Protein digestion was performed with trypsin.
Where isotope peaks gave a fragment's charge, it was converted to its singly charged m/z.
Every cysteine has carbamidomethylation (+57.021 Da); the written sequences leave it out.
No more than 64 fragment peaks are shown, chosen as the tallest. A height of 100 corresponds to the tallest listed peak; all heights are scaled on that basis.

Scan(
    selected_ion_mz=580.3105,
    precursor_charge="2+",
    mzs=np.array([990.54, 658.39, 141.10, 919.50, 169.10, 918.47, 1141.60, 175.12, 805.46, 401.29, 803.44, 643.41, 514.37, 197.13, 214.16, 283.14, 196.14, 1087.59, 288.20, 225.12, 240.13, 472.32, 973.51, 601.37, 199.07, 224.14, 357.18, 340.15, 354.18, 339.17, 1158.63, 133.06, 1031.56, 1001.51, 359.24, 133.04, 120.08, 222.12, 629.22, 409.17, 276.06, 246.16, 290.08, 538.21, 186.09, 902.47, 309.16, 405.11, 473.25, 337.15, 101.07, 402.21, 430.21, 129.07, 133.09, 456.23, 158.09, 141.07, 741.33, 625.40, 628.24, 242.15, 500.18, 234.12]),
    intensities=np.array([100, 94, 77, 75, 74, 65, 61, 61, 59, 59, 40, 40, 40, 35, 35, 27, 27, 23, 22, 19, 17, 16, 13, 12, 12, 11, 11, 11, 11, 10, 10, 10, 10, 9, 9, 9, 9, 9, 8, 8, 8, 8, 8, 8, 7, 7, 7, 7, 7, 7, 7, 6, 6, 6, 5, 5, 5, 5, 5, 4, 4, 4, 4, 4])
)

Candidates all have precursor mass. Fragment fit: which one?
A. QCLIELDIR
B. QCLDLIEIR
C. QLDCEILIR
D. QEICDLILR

The peptide is QLDCEILIR (C). Looking at matched b and y ions, we get 3 for A, 4 for B, 10 for C and 5 for D.

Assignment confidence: confident, 99%
Peak labels: 101.07: a1, 133.04: imm(C(cam)), 158.09: y1-NH3, 175.12: y1, 214.16: a2, 224.14: b2-H2O, 225.12: b2-NH3, 242.15: b2, 288.20: y2, 339.17: b3-H2O, 340.15: b3-NH3, 357.18: b3, 401.29: y3, 405.11: int. DCE, 500.18: b4-NH3, 514.37: y4, 625.40: y5-H2O, 628.24: b5-H2O, 629.22: b5-NH3, 643.41: y5, 741.33: b6-H2O, 803.44: y6, 918.47: y7, 1031.56: y8